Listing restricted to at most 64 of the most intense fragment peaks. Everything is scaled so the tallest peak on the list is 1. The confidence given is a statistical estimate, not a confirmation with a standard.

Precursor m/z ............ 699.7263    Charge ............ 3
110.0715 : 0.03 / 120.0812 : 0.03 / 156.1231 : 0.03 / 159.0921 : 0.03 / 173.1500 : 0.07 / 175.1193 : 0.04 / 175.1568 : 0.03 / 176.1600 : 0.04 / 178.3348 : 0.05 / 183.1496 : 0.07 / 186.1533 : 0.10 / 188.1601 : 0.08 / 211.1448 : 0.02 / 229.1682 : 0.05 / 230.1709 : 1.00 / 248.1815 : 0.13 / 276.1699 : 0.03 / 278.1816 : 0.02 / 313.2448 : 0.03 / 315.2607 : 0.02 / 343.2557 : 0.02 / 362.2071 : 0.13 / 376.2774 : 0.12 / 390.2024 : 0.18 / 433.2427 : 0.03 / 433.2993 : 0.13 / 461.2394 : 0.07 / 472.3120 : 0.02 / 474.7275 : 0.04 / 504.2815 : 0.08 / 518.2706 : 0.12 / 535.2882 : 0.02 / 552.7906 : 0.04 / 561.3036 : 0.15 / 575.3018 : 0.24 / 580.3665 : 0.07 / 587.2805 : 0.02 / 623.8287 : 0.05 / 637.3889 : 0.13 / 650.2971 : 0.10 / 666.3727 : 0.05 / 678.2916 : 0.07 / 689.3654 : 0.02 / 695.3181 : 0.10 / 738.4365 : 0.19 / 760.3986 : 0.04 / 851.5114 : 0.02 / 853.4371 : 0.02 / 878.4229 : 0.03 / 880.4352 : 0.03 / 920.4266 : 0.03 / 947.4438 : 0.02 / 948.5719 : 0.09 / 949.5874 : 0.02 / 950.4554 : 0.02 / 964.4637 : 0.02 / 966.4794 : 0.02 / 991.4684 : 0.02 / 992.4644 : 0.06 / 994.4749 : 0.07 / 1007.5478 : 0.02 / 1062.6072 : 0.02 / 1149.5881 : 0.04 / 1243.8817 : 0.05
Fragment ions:
y1 +K(tmt) 376.28
y2 +G 433.30
y3 +F 580.37
y4 +G 637.39
y5 +T 738.44
y6 +I 851.51
y7 +P 948.57
y8 +N 1062.61
b1 +(tmt)-C(cam) 390.20
b2 +A 461.24
b4 +GC(cam) 678.29
b6 +K(tmt)N 1149.59
b6(2+) 575.30
b7(2+) +P 623.83
a1 362.21
a2 433.24
a4 650.30
internal-GC(cam)K(tmt)N 689.37
immonium F 120.08
cleaved tag 230.17
Match: (tmt)-C(cam)AGC(cam)K(tmt)NPITGFGK(tmt) (99%)
Elemental formula: C83[13C]12H156N21[15N]3O24S2 | Calculated monoisotopic mass: 2096.1479 Da | Error: +4.4 ppm | Matched intensity: 58% | Backbone bonds with an ion: 11 of 12 | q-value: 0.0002 | Measured neutral mass: 2096.157 Da | Stretches of unproven order: G3-C4

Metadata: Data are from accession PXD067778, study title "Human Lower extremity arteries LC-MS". The sample analysed here came from Homo sapiens. The study screens proteins in lower extremity arteries from patients with type 2 diabetes and from non-diabetic controls to find therapeutic targets for diabetic vascular complications. Three diabetic and three control artery samples, obtained at amputation, were labelled with a 6-plex TMT and measured together in repeated injections. Sample conditions: material: lower extremity artery. Protease for the digest: trypsin. Instrument: TripleTOF 5600; fragmentation: HCD.